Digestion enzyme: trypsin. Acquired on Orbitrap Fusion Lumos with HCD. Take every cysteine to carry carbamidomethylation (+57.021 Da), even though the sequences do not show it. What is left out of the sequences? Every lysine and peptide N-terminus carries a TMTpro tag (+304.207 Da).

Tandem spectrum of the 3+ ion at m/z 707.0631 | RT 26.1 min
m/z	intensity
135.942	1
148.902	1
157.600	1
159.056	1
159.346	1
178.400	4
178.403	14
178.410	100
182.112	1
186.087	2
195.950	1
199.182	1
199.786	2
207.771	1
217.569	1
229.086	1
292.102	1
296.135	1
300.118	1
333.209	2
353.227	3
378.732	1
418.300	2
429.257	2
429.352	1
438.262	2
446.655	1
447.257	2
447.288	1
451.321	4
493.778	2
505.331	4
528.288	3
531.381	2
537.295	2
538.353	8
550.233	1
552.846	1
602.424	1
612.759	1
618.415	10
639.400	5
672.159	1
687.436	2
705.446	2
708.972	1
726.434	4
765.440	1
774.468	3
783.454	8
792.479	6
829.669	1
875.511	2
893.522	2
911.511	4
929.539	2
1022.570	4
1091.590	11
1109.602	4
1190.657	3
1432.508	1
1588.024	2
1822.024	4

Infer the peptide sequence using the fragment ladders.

The precursor, m/z 707.0631 with charge state 3+, has neutral mass 2118.167 Da.

y ladder from the C-terminus, baseline water + proton = 19.018:
y1 451.321: +432.303 = K(+304.21)
y2 538.353: +87.032 = S
y3 639.400: +101.047 = T
y4 726.434: +87.034 = S
y5 783.454: +57.020 = G
y6 911.511: +128.057 = Q
Subtracting the last y ion from MH+: 1207.66 = a stretch of undetermined residues

b ladder (N-terminus first), start = proton (1.007):
b2 505.331: +504.324 = a mass that would fit L/I + S, or T + V, after taking off the terminal +304.21
b3 618.415: +113.084 = L/I
b4 705.446: +87.031 = S
b5 792.479: +87.033 = S
b6 893.522: +101.043 = T
b7 1022.570: +129.048 = E
b8 1109.602: +87.032 = S

Given the precursor mass, the b ion at 1109.602 and the y ion at 911.511 break bonds that are 99.07 apart: V

That gives <504.324>LSSTESVQGSTSK; these steps do not settle the rest. Read L as L or I.

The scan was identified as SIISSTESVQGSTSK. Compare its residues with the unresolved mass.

(+304.21)-SI weighs 504.323, for the gap of 504.324.
Calculated mass 2118.167 Da; observed 2118.167 Da.

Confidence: 0.99
Assignments: 451.321: y1 +K | 538.353: y2 +S | 639.400: y3 +T | 726.434: y4 +S | 783.454: y5 +G | 911.511: y6 +Q | 505.331: b2 +SI | 618.415: b3 +I | 705.446: b4 +S | 792.479: b5 +S | 893.522: b6 +T | 1022.570: b7 +E | 1109.602: b8 +S | 765.440: y5-H2O | 447.257: y6-H2O^2 | 687.436: b4-H2O | 774.468: b5-H2O | 875.511: b6-H2O | 1091.590: b8-H2O | 1190.657: b9-H2O